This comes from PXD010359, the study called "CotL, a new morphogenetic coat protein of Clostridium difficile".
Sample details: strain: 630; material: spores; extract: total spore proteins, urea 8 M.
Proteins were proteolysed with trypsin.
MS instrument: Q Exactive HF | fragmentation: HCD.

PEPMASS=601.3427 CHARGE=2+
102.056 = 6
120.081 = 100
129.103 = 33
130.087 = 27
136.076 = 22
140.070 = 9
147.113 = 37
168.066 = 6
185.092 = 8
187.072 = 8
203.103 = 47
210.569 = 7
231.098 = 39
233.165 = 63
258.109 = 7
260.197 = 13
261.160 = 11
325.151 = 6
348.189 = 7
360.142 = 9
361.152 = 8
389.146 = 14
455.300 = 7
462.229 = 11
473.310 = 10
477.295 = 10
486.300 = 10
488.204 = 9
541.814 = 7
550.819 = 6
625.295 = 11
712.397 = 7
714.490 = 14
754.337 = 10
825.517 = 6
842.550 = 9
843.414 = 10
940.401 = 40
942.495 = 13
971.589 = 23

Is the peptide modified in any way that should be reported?
No.

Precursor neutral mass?
Applying (m/z − 1.00728) × 2 yields 1200.671 Da.

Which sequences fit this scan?
TEEQLKNVLK (0.99)

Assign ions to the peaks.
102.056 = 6 [immonium E]
120.081 = 100 [?]
129.103 = 33 [y1-H2O]
130.087 = 27 [y1-NH3]
136.076 = 22 [?]
140.070 = 9 [?]
147.113 = 37 [y1]
168.066 = 6 [?]
185.092 = 8 [?]
187.072 = 8 [?]
203.103 = 47 [a2]
210.569 = 7 [?]
231.098 = 39 [b2]
233.165 = 63 [?]
258.109 = 7 [internal-EQ]
260.197 = 13 [y2]
261.160 = 11 [?]
325.151 = 6 [?]
348.189 = 7 [?]
360.142 = 9 [b3]
361.152 = 8 [?]
389.146 = 14 [?]
455.300 = 7 [y4-H2O]
462.229 = 11 [?]
473.310 = 10 [y4]
477.295 = 10 [y8-H2O 2+]
486.300 = 10 [y8 2+]
488.204 = 9 [b4]
541.814 = 7 [y9-H2O 2+]
550.819 = 6 [y9 2+]
625.295 = 11 [?]
712.397 = 7 [?]
714.490 = 14 [y6]
754.337 = 10 [?]
825.517 = 6 [y7-NH3]
842.550 = 9 [y7]
843.414 = 10 [b7]
940.401 = 40 [?]
942.495 = 13 [b8]
971.589 = 23 [y8]
Apparently also in the isolation window: FLGEEYNNSK (2+), giving 261.160 is b2; 348.189 is y3; 462.229 is y4; 625.295 is y5; 754.337 is y6; 940.401 is y8